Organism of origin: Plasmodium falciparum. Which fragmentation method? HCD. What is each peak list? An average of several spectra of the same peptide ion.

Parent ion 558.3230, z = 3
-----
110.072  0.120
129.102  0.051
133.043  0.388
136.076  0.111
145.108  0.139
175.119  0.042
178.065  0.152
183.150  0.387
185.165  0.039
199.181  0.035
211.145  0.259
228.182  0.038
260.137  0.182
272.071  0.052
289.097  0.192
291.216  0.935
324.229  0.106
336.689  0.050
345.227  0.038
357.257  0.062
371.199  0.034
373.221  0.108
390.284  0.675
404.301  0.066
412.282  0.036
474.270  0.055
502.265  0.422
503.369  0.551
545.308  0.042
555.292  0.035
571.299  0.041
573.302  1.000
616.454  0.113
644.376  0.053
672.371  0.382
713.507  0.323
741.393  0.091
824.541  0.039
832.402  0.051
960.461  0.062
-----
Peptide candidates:
- (+144.10)-DLEAVC(+57.02)QPIIVK(+144.10), very strong
Calculated mass: 1671.9473 Da
Matched intensity: 87%
Bond coverage: 11 of 11
Order not fixed by the main ion series: none
Matched peaks: immonium C(cam) = 133.043, intact tag = 145.108, internal-PI-CO = 183.150, internal-PI = 211.145, b1 = 260.137, internal-C(+57.02)Q = 289.097, y1 = 291.216, internal-PII = 324.229, a2 = 345.227, y5++ = 357.257, b2 = 373.221, y2 = 390.284, a3 = 474.270, b3 = 502.265, y3 = 503.369, a4 = 545.308, b4-H2O = 555.292, b4 = 573.302, y4 = 616.454, a5 = 644.376, b5 = 672.371, y5 = 713.507, y6-NH3 = 824.541, b6 = 832.402, b7 = 960.461